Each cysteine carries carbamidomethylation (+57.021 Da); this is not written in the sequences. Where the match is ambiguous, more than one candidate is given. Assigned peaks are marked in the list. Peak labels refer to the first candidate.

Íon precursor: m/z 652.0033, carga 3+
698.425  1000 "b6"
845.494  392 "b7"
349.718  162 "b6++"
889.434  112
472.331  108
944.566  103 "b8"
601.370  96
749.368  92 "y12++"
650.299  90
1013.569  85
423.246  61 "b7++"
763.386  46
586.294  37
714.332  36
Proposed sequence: AKRTIQFVDWCPTGFK
How sure: 90%
Mods: only the fixed ones | Formula: C90H136N24O23S | Calculated mass: 1952.9931 Da | Matched intensity: 75% | Backbone bonds with an ion: 4 of 15 | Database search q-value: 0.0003 | Observed mass: 1952.988 Da | Order not fixed by the main ion series: A1-T4, I5-Q6, D9-K16

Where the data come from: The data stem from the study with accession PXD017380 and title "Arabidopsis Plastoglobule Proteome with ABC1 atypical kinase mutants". organism=Arabidopsis thaliana. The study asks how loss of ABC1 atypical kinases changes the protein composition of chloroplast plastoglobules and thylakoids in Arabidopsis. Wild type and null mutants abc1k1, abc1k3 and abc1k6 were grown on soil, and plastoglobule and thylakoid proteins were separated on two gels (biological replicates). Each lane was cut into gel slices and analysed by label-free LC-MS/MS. Recorded for this sample: strain: Col-0; time: 2.5 weeks growth; medium: soil, 16 hour photoperiod. Digestion protease: trypsin. Tandem mass spectra were obtained on Q Exactive.